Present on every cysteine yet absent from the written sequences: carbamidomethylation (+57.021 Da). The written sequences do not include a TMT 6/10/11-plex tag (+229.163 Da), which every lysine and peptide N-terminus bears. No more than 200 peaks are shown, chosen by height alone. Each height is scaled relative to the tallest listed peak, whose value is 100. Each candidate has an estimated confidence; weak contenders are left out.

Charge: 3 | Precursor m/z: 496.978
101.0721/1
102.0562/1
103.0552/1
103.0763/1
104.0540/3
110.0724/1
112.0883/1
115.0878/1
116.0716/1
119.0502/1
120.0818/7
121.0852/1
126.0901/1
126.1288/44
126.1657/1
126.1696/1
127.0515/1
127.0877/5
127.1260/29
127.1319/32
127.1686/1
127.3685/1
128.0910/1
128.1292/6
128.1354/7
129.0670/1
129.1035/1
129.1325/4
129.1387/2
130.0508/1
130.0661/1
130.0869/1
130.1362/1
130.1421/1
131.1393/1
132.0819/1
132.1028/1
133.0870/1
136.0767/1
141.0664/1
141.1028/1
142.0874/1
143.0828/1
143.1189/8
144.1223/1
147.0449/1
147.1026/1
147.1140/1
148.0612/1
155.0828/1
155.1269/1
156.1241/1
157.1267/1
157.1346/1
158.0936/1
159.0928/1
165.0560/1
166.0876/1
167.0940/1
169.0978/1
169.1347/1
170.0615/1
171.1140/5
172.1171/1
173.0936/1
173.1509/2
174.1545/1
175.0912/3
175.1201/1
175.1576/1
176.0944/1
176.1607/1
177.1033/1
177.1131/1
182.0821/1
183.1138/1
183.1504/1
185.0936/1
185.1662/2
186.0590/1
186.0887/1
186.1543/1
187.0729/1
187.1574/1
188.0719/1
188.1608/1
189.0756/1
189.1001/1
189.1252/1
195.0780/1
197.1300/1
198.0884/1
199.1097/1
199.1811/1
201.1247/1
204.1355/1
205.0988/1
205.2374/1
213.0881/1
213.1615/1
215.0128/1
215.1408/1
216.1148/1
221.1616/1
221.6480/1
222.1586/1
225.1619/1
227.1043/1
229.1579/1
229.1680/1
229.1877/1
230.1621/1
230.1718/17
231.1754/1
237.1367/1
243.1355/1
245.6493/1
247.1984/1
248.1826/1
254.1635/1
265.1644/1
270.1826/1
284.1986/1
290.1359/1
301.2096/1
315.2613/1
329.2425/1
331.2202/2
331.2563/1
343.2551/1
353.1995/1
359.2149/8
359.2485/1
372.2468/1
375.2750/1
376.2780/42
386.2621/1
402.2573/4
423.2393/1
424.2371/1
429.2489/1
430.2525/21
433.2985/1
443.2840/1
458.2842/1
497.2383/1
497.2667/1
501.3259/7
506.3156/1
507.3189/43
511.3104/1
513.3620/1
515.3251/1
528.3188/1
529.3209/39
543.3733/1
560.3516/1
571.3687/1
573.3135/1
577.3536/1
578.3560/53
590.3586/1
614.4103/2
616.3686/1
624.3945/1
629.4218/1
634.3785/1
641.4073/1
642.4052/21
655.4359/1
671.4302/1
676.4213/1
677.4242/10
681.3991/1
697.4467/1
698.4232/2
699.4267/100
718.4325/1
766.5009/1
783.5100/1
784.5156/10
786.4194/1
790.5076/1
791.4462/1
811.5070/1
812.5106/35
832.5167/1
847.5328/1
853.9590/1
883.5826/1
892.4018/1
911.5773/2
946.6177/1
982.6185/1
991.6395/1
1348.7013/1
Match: EAVLGLVAMK (prob. 0.99)
Modified residues: only the fixed ones | Molecular formula: C62[13C]8H123N13[15N]2O17S | Theoretical neutral mass: 1487.9151 Da | Share of listed intensity explained: 89% | Organism: Cupriavidus necator
Assigned peaks: 699.4267 = b5 | 578.3560 = y3 | 126.1288 = tag reporter | 507.3189 = y2 | 376.2780 = y1 | 529.3209 = b3 | 812.5106 = b6 | 127.1319 = tag reporter | 127.1260 = tag reporter | 642.4052 = b4 | 430.2525 = b2 | 230.1718 = intact tag | 784.5156 = a6 | 677.4242 = y4 | 359.2149 = b1 | 143.1189 = AV-CO internal | 501.3259 = a3 | 128.1354 = tag reporter | 128.1292 = tag reporter | 171.1140 = AV internal | 129.1325 = tag reporter | 402.2573 = a2 | 104.0540 = M immonium | 911.5773 = b7 | 129.1387 = tag reporter | 185.1662 = VL-CO internal | 614.4103 = a4 | 331.2202 = a1 | 254.1635 = y2^2 | 213.1615 = VL internal | 130.1362 = tag reporter | 231.1754 = intact tag+i | 671.4302 = a5 | 102.0562 = E immonium | 359.2485 = y1-NH3 | 847.5328 = y6 | 130.1421 = tag reporter | 270.1826 = VLG internal | 131.1393 = tag reporter | 982.6185 = b8 | 511.3104 = b3-H2O | 284.1986 = AVL internal | 790.5076 = y5 | 144.1223 = AV-CO internal+i | 172.1171 = AV internal+i | 883.5826 = a7 | 624.3945 = b4-H2O | 245.6493 = y2-NH3^2

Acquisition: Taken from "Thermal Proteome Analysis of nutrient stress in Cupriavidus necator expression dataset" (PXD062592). Species sampled: Cupriavidus necator H16. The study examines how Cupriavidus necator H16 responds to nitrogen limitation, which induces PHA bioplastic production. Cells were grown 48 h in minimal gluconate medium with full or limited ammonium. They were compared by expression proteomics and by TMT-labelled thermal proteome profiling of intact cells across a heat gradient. Experimental condition: strain: H16; material: cells. Proteolysis was carried out with trypsin. The data come from Q Exactive. Charge deconvolution was applied to those fragments whose charge was readable.